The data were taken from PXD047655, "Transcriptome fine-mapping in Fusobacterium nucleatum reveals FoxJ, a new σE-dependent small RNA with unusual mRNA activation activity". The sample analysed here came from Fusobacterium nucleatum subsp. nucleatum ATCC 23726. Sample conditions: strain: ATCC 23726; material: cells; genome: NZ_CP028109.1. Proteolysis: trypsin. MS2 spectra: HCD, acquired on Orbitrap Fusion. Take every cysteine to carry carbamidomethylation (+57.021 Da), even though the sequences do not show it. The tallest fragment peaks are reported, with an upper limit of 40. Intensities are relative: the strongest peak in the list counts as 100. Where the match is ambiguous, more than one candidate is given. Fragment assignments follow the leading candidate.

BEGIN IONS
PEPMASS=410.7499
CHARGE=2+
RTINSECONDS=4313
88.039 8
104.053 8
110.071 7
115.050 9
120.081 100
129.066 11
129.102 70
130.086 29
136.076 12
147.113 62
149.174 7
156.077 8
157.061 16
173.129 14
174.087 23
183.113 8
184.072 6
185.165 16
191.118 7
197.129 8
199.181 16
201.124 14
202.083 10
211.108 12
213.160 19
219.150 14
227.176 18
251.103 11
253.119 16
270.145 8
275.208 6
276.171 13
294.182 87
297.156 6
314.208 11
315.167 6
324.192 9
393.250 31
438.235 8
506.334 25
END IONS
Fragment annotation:
  147.113 y1
  294.182 y2
  393.250 y3
  506.334 y4
  202.083 b2
  315.167 b3
  129.102 y1-H2O
  130.086 y1-NH3
  276.171 y2-H2O
  184.072 b2-H2O
  297.156 b3-H2O
  174.087 a2
  173.129 internal-SI-CO
  183.113 internal-SI-H2O
  185.165 internal-IV-CO
  199.181 internal-II-CO
  201.124 internal-SI
  213.160 internal-IV
  227.176 internal-II
  314.208 internal-SII
  120.081 imm. F
Ranked matches:
* NSIIVFK - 0.99
Chemical formula: C39H65N9O10; Precursor error: -0.2 ppm; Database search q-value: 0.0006; Residues whose order the peaks leave open: N1-S2